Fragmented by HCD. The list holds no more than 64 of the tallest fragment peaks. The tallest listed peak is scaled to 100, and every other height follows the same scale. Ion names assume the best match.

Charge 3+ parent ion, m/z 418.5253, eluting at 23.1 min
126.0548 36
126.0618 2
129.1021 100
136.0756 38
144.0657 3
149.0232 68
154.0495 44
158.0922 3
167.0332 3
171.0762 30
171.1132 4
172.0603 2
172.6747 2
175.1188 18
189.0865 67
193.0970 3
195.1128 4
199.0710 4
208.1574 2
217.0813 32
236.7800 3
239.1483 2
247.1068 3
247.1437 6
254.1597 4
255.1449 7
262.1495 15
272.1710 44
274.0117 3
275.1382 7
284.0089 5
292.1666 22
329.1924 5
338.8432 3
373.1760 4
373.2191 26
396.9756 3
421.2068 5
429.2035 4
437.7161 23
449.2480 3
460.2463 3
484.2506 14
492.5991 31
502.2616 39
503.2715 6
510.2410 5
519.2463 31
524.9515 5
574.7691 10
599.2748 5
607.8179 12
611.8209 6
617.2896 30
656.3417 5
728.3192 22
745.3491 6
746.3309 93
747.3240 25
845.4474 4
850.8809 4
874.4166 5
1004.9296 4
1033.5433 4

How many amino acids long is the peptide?
Peptide length = 10 residues.

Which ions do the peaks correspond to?
- y1, 175.12
- y2, 272.17
- y3, 373.22
- y4, 502.26
- y5, 617.29
- y6, 746.33
- y7++, 437.72
- y8++, 519.25
- b2, 217.08
- y1-NH3, 158.09
- y2-H2O, 254.16
- y2-NH3, 255.14
- y4-H2O, 484.25
- y5-H2O, 599.27
- y6-H2O, 728.32
- y7-NH3++, 429.20
- y8-H2O++, 510.24
- y9-H2O++, 574.77
- b2-H2O, 199.07
- a2, 189.09
- internal-YK, 292.17
- internal-EYK, 421.21
- imm. Y, 136.08

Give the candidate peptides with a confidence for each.
SEYKEN[+0.9840]ETPR [99%]

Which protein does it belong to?
Putative ankyrin repeat domain-containing protein 26-like protein (ANKRD26P1, Q6NSI1), residues 221 to 230.